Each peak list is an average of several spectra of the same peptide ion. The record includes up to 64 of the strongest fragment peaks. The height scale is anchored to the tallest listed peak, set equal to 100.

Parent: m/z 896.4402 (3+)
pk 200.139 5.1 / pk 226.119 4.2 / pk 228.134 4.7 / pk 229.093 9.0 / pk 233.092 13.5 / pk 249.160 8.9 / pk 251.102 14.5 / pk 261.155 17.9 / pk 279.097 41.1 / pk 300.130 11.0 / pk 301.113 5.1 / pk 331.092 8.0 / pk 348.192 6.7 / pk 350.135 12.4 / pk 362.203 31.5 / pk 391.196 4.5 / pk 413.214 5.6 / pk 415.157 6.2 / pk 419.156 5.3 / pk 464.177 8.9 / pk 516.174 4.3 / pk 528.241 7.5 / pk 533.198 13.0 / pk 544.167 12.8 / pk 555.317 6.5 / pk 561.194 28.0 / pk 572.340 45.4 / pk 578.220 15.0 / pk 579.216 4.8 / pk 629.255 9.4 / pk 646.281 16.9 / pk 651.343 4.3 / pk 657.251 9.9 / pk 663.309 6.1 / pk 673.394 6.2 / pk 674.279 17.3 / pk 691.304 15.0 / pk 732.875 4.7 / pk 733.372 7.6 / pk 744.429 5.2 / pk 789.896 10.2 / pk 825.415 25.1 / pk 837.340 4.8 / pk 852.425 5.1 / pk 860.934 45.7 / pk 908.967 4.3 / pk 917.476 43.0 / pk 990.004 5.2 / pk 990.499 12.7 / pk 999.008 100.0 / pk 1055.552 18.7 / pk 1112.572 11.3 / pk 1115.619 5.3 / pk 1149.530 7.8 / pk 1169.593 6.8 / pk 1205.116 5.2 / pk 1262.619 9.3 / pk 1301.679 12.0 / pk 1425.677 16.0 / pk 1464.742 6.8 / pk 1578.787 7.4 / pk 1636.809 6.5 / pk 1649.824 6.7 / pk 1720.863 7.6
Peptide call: YDANNIYLAANYGETRNATPITNK [firm]
Calculated monoisotopic mass: 2686.2987 Da | Taxon: Escherichia coli
Fragment matches: 200.139 -> internal-NI-CO; 228.134 -> internal-NI; 229.093 -> internal-NN; 251.102 -> a2; 261.155 -> y2; 279.097 -> b2; 300.130 -> internal-ANN; 301.113 -> internal-DAN; 348.192 -> internal-YLA; 350.135 -> b3; 362.203 -> y3; 391.196 -> internal-NIY; 413.214 -> internal-ANNI; 415.157 -> internal-DANN; 464.177 -> b4; 555.317 -> y5-NH3; 561.194 -> b5-NH3; 572.340 -> y5; 578.220 -> b5; 579.216 -> b5 13C; 651.343 -> y12^2; 663.309 -> a6; 673.394 -> y6; 674.279 -> b6-NH3; 691.304 -> b6; 732.875 -> y13^2; 733.372 -> y13^2 13C; 744.429 -> y7; 789.896 -> y14^2; 825.415 -> y15^2; 837.340 -> b7-NH3; 852.425 -> y16-NH3^2; 860.934 -> y16^2; 908.967 -> y17-NH3^2; 917.476 -> y17^2; 990.004 -> y18-H2O^2; 990.499 -> y18-NH3^2; 999.008 -> y18^2; 1055.552 -> y19^2; 1112.572 -> y20^2; 1115.619 -> y10; 1169.593 -> y21^2; 1205.116 -> y22^2; 1262.619 -> y23^2; 1301.679 -> y12; 1464.742 -> y13; 1578.787 -> y14; 1649.824 -> y15; 1720.863 -> y16

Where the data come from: Source organism: Escherichia coli. Fragmentation was carried out by HCD.